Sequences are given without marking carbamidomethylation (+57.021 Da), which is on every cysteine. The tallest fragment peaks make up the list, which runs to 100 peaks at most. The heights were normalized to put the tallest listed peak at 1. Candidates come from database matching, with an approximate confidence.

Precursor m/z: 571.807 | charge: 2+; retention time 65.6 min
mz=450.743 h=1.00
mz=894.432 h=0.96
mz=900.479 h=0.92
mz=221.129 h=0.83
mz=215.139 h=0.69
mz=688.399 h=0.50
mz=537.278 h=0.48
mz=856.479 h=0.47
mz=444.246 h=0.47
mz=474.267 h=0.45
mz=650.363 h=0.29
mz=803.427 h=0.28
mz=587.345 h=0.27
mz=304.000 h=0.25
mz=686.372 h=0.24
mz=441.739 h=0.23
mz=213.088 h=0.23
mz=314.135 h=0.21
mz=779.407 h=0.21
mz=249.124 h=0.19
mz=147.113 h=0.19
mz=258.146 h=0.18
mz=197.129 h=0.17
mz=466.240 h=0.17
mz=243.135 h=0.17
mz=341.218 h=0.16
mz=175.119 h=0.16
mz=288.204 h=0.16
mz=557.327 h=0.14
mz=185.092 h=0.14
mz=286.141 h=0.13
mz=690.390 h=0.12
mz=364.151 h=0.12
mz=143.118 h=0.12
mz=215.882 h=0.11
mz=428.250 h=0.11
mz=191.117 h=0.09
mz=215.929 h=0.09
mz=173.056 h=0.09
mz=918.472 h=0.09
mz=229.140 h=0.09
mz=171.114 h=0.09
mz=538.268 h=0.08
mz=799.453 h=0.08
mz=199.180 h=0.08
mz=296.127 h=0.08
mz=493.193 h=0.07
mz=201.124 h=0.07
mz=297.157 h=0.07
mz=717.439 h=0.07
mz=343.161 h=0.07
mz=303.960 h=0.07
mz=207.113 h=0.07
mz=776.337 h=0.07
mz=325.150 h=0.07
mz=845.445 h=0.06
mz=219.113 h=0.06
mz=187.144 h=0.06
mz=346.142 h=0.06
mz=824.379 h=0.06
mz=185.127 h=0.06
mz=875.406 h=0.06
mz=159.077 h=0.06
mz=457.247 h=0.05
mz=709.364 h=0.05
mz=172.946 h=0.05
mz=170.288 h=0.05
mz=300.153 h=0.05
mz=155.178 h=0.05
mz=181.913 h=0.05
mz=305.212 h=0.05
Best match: ELPDTLGELR
Confidence in the match: very strong
Alternatives: none found
Modifications: none
Chemical formula: C49H83N13O18
Calculated mass: 1141.5979 Da
Share of listed intensity explained: 35%
Protein: Leucine rich repeat and sterile alpha motif containing 1 (LRSAM1, A0AAA9TBE0)
Position in protein: 141-150
Protein's organism: Bos taurus
Marked peaks: y1 at 175.119; a2 at 215.139; b2 at 243.135; y2 at 288.204; int(PDT-H2O) at 296.127; int(LGE) at 300.153; int(PDT) at 314.135; y8-H2O^2+ at 441.739; y8^2+ at 450.743; y4 at 474.267; y6 at 688.399; y7 at 803.427; y8 at 900.479
Probably co-isolated: TFDEIASGFR, charge 2, m/z 571.78; its peaks: b2 at 249.124; b3 at 364.151; y4 at 466.240; b4 at 493.193; y5 at 537.278; y6 at 650.363; y7 at 779.407; y8 at 894.432

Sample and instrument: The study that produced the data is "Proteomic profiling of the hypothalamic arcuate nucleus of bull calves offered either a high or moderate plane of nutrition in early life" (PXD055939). Biological source: Bos taurus. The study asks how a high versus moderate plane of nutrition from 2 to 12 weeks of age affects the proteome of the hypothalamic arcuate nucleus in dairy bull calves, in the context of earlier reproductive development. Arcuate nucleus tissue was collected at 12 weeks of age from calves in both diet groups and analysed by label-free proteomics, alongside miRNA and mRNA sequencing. Conditions of this sample: material: hypothalamic arcuate nucleus. enzyme=trypsin. Data were collected with HCD fragmentation on Q Exactive HF.